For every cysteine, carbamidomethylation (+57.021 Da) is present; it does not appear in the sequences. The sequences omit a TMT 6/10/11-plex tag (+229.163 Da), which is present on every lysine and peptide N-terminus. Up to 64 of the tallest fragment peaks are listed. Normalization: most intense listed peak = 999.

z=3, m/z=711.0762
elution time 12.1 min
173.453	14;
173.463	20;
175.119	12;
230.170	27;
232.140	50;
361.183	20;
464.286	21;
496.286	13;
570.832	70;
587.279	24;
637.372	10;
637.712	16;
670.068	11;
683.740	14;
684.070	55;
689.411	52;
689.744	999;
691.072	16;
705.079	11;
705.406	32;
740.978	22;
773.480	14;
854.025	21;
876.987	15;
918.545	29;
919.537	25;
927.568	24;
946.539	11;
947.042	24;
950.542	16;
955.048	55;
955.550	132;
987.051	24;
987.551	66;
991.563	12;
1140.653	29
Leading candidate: M[+15.9949]KQEPVKPEEGR
Certainty: fairly confident, 90%
Share of listed intensity explained: 67% | Cleavages seen: 5 of 11 | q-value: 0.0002 | Protein: Transforming protein RhoA (RHOA, P61586) | Position in protein: 134-145 | Observed mass: 2130.207 Da
Peak identities: 175.119 is y1+; 232.140 is y2+; 361.183 is y3+; 587.279 is y5+; 1140.653 is y8+; 570.832 is y8++; 991.563 is b4+; 496.286 is b4++; 950.542 is b10++; 927.568 is b4-CH4SO+; 689.744 is precursor-CH4SO+++; 705.079 is precursor-H2O+++; 705.406 is precursor-NH3+++; 230.170 is tag ion

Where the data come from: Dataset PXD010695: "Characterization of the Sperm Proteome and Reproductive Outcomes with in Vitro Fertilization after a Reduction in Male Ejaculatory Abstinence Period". The analysed material came from Homo sapiens. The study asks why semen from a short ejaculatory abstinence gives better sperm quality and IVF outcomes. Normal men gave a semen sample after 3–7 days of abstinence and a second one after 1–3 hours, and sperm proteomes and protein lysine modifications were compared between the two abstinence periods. Proteins were subjected to digestion with trypsin. The instrument was Orbitrap Fusion, and the fragmentation method was HCD.